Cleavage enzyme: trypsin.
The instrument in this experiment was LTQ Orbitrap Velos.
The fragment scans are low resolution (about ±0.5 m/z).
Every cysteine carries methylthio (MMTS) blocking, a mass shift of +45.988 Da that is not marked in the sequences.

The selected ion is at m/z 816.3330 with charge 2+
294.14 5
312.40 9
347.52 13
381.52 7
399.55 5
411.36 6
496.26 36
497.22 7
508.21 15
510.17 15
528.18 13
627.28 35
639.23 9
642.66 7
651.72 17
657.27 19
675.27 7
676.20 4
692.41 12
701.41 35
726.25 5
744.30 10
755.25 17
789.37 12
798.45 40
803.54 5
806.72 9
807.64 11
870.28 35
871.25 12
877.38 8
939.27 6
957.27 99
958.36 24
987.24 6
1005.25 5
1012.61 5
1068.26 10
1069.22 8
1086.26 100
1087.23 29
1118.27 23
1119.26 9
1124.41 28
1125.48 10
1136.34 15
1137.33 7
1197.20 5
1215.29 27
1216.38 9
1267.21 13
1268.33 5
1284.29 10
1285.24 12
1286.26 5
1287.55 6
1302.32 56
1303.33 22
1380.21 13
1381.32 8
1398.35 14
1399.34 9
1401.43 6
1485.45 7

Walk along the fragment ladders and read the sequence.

The precursor has m/z 816.3330 and charge 2+, which gives a neutral mass of 1630.651 Da.

The y series goes from the C-terminus, and its starting value is water plus a proton (19.018):
y ion 496.26: +477.24 = an unread stretch
y ion 627.28: +131.02 = M
y ion 755.25: +127.97 = K/Q
y ion 870.28: +115.03 = D
y ion 957.27: +86.99 = S
y ion 1086.26: +128.99 = E
y ion 1215.29: +129.03 = E
y ion 1302.32: +87.03 = S
y ion 1401.43: +99.11 = V
MH+ - last y ion: 230.23 = possibly D + D, or E + T, or M + V (order not shown)

b series (read from the N-terminus; start 1.007, a proton):
b ion 675.27: +674.26 = an unread stretch
b ion 877.38: +202.11 = possibly A + M, or D + S, or T + T (order not shown)
b ion 1005.25: +127.87 = K/Q
b ion 1136.34: +131.09 = M
b ion 1285.24: +148.90 = C(+45.99)
b ion 1398.35: +113.11 = L/I
Going from the last b ion to the whole peptide (MH+ minus water): 215.30 = possibly K/Q + S, or N + T (order not shown)

From these steps alone: [230.23]VSEESD(K/Q)MCL[215.30]. Mass does not tell L from I, so L stands for either.

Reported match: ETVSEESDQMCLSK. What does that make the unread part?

ET weighs 230.090, for the gap of 230.23.
SK weighs 215.127, for the gap of 215.30.
The whole peptide comes to 1630.652 Da, against 1630.651 measured.

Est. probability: 99%
Peak identities: y4 496.26 | y4+i 497.22 | b5-H2O 528.18 | y5 627.28 | y11-H2O(2+) 642.66 | y11(2+) 651.72 | b6-H2O 657.27 | b6 675.27 | y12-H2O(2+) 692.41 | y12(2+) 701.41 | b7-H2O 744.30 | y6 755.25 | y7 870.28 | y7+i 871.25 | b8 877.38 | y8-H2O 939.27 | y8 957.27 | y8+i 958.36 | b9-H2O 987.24 | b9 1005.25 | y9-H2O 1068.26 | y9-H2O+i 1069.22 | y9 1086.26 | y9+i 1087.23 | b10-H2O 1118.27 | b10-H2O+i 1119.26 | b10 1136.34 | b10+i 1137.33 | y10-H2O 1197.20 | y10 1215.29 | y10+i 1216.38 | b11-H2O 1267.21 | b11 1285.24 | b11+i 1286.26 | y11 1302.32 | y11+i 1303.33 | b12 1398.35 | b12+i 1399.34 | y12 1401.43